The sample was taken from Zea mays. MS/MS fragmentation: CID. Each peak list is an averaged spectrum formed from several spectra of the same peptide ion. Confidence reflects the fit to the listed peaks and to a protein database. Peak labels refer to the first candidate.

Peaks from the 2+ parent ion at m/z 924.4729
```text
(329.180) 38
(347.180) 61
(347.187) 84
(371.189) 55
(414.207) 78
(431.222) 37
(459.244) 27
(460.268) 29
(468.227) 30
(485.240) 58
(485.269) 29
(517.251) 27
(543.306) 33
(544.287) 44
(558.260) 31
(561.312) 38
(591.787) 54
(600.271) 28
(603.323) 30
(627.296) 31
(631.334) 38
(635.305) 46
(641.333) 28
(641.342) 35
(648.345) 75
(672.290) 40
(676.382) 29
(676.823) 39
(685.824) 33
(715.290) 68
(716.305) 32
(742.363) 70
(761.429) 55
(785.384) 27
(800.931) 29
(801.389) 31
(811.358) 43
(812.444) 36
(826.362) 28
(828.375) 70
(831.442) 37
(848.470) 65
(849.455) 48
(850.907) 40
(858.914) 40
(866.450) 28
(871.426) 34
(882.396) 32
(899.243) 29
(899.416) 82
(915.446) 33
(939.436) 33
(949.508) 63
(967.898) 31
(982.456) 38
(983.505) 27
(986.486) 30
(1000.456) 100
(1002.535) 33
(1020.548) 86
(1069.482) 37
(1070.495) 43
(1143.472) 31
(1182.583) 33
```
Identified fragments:
| m/z | ion |
|---|---|
| 1000.456 | b9 |
| 1020.548 | y10 |
| 347.187 | y3 |
| 899.416 | b8 |
| 414.207 | b3 |
| 648.345 | y6 |
| 828.375 | b7 |
| 715.290 | b6 |
| 848.470 | y8 |
| 949.508 | y9 |
| 485.240 | b4 |
| 761.429 | y7 |
| 544.287 | y5-17 |
| 811.358 | b7-17 |
| 1070.495 | b10-18 M+1 |
| 982.456 | b9-18 |
| 329.180 | y3-18 |
| 561.312 | y5 |
| 1069.482 | b10-18 |
| 831.442 | y8-17 |
| 871.426 | a8 |
| 915.446 | prec-18(2+) |
| 543.306 | y5-18 |
| 1182.583 | b11-18 |
| 1002.535 | y10-18 |
| 882.396 | b8-17 |
| 716.305 | b6 M+1 |
| 468.227 | b4-17 |
| 460.268 | y4 |
| 600.271 | b5 |
Sequence: NIWADDLATSLSTLQSL
Match probability: 0.99
Backbone bonds with an ion: 12 of 16
Order not fixed by the main ion series: N1-W3, Q15-L17